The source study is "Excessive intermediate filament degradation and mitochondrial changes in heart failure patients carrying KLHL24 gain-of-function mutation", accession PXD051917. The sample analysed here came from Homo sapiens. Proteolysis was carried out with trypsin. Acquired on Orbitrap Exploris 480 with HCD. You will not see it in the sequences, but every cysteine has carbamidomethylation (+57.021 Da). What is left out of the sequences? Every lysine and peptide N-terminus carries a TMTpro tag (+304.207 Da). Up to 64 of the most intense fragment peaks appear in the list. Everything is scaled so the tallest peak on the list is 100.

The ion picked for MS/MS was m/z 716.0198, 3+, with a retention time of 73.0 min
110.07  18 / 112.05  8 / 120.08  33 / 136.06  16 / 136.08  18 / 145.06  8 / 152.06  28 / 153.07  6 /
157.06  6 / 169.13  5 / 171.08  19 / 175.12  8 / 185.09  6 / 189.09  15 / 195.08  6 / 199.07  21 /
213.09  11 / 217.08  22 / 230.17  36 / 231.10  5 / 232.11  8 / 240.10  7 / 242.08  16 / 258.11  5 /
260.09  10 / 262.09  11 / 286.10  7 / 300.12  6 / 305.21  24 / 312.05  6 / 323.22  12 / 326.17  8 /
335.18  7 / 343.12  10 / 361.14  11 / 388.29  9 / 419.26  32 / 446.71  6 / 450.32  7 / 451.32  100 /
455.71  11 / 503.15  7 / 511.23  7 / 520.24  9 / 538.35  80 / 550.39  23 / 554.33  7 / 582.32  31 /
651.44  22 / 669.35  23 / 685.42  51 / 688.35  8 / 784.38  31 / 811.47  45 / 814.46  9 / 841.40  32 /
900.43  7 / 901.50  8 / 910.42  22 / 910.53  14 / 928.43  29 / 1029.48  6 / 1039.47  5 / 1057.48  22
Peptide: NYSDGSETSSEFSK 0.99
Modifications: only the fixed ones
Elemental formula: C79[13C]14H142N18[15N]4O35
Monoisotopic mass: 2145.0359 Da
Explained intensity: 63%
Protein match: Oxysterol-binding protein-related protein 3 (OSBPL3, Q9H4L5)
Position in protein: 318-331
Organism: Homo sapiens
Labelled peaks: 120.08 is immonium F; 136.08 is immonium Y; 145.06 is GS internal; 171.08 is TS-H2O internal; 189.09 is TS internal; 199.07 is SE-H2O internal; 213.09 is ET-H2O internal; 217.08 is SE internal; 231.10 is ET internal; 242.08 is SDG-H2O internal; 260.09 is SDG internal; 305.21 is whole tag; 419.26 is b_1; 451.32 is y_1; 538.35 is y_2; 554.33 is a_2; 582.32 is b_2; 669.35 is b_3; 685.42 is y_3; 784.38 is b_4; 814.46 is y_4; 841.40 is b_5; 900.43 is a_6; 901.50 is y_5; 910.42 is b_6-H2O; 928.43 is b_6; 1029.48 is a_7; 1039.47 is b_7-H2O; 1057.48 is b_7